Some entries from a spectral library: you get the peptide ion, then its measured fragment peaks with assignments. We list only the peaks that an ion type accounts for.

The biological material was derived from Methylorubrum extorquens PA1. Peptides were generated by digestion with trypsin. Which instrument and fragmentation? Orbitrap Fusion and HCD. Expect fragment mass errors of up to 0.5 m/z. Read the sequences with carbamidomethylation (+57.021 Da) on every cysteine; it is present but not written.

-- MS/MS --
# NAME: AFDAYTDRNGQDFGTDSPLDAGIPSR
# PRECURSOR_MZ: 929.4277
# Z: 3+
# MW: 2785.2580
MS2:
(120.19,40) [F immonium]
(136.17,18) [Y immonium]
(191.09,29) [a2]
(219.20,18) [b2]
(334.13,22) [b3]
(359.11,100) [y3]
(360.10,32) [y3 M+1]
(463.27,31) [y9++]
(529.30,50) [y5]
(600.33,26) [y6]
(706.80,45) [y20+++]
(715.53,25) [y7]
(716.87,20) [y14++]
(867.33,26) [y17++]
(925.54,77) [y9]
(926.45,29) [y9 M+1]
(1002.35,45) [y19++]
(1012.59,24) [y10]
P(correct): 99%

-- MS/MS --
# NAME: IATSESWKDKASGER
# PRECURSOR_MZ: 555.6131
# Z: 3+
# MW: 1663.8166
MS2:
(157.06,22) [a2 or y1-H2O]
(159.15,8) [W immonium]
(175.06,9) [y1]
(185.10,20) [b2]
(436.91,8) [y8-H2O++]
(474.16,7) [a5]
(582.36,23) [y10++]
(647.20,23) [y6 or y11++]
(690.43,25) [y12++]
(741.08,100) [y13++]
(767.83,30) [y14-H2O++ or y14-NH3++]
(776.68,50) [y14++]
P(correct): 99%

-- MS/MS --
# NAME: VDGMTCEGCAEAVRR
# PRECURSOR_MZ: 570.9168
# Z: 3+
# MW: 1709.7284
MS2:
(175.18,5) [y1]
(187.20,9) [a2]
(215.14,11) [b2]
(272.07,9) [b3]
(459.90,13) [y8++]
(484.31,3) [y4-NH3]
(501.49,2) [y4]
(524.66,13) [y9++]
(604.40,19) [y10++]
(654.91,80) [y11++]
(748.96,100) [y13++]
(806.58,65) [y14++]
P(correct): 99%

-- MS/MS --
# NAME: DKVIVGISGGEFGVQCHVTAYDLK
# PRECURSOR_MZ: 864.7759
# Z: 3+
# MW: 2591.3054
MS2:
(147.13,14) [y1]
(244.05,23) [b2]
(260.13,37) [y2]
(325.14,25) [b3-H2O]
(343.15,27) [b3]
(375.19,14) [y3]
(456.30,28) [b4]
(555.21,30) [b5]
(713.25,18) [y20+++]
(834.36,39) [y14++]
(891.08,27) [y16++]
(934.77,36) [y17++]
(991.34,41) [y18++]
(1019.68,100) [y19++]
(1069.02,60) [y20++]
(1125.59,49) [y21++]
(1167.23,41) [b22++]
P(correct): 99%